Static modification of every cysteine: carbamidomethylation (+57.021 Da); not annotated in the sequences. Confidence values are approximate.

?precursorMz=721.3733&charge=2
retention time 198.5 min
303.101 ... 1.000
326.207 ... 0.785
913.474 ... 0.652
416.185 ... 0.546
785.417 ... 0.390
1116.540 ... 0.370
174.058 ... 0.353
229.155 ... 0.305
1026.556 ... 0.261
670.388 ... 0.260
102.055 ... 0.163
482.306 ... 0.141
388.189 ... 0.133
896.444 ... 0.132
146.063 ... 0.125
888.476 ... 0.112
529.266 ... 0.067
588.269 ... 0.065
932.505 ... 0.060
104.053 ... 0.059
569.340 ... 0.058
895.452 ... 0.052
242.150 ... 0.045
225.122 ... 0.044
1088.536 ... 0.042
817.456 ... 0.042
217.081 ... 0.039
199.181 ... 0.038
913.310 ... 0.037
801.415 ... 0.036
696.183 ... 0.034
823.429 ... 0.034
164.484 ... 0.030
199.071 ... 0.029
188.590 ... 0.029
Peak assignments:
- y(2), 229.16
- y(3), 326.21
- y(4), 482.31
- y(5), 569.34
- y(6), 670.39
- y(7), 785.42
- y(8), 913.47
- y(9), 1026.56
- b(1), 174.06
- b(2), 303.10
- b(3), 416.19
- b(4), 529.27
- b(9), 1116.54
- y(8)-17, 896.44
- a(1), 146.06
- a(3), 388.19
- a(9), 1088.54
- DT-18 internal, 199.07
- DT internal, 217.08
- IQ internal, 242.15
- imm(E), 102.06
- imm(M), 104.05
Peptide matches: {"[Acetyl]-MELIQDTSRPPL": "confident"}
Mods: acetylation on the N-terminus | Formula: C62H104N16O21S | Calculated monoisotopic mass: 1440.7283 Da | Share of listed intensity explained: 91%

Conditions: Taxon: Homo sapiens. Conditions of this sample: method: Q Exactive, LC-MS/MS. How were the ions fragmented? By HCD.